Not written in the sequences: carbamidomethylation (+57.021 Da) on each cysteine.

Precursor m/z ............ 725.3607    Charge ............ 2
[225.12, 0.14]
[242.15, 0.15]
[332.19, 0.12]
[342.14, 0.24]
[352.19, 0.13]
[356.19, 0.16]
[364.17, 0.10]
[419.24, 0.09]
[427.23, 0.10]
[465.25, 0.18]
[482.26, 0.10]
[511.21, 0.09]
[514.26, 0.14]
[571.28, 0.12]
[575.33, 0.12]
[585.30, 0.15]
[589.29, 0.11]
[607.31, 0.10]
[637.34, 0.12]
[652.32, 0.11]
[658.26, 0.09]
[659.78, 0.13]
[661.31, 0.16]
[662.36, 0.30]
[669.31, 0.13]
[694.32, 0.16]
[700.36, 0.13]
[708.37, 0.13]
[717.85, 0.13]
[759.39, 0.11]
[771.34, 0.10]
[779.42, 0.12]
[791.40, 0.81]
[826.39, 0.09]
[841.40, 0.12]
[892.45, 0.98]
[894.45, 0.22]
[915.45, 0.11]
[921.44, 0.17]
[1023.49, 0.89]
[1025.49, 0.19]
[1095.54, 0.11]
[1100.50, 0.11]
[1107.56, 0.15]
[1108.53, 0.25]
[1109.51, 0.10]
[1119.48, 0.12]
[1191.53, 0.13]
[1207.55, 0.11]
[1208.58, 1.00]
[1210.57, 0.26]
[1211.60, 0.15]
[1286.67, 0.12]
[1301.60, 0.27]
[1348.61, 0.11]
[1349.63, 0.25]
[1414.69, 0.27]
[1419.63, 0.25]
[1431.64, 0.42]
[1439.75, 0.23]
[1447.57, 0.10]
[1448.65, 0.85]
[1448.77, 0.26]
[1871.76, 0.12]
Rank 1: LQNAMTESGVMLR (99%)
Chemical formula: C59H104N18O20S2
Mass error: -3.3 ppm
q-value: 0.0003
Organism: Mus musculus
Order not fixed by the main ion series: L1-Q2, G9-V10, M11-R13
Ion assignments: y11 at 1208.58; y8 at 892.45; y9 at 1023.49; y7 at 791.40; y6 at 662.36; b3 at 356.19; b2 at 242.15; b2-NH3 at 225.12; y5 at 575.33; b4 at 427.23; b7-NH3 at 771.34; y3 at 419.24

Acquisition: Sampled organism(s): Mus musculus. Experimental condition: material: sperm from caudal epididymis; time: 8 weeks old; multiplexed genotypes: Tmem232 knockout and wild type. The digestion used trypsin. Recorded on timsTOF Pro. These are deconvoluted peaks, so an ion of higher charge, the precursor included, can appear at its 1+ m/z.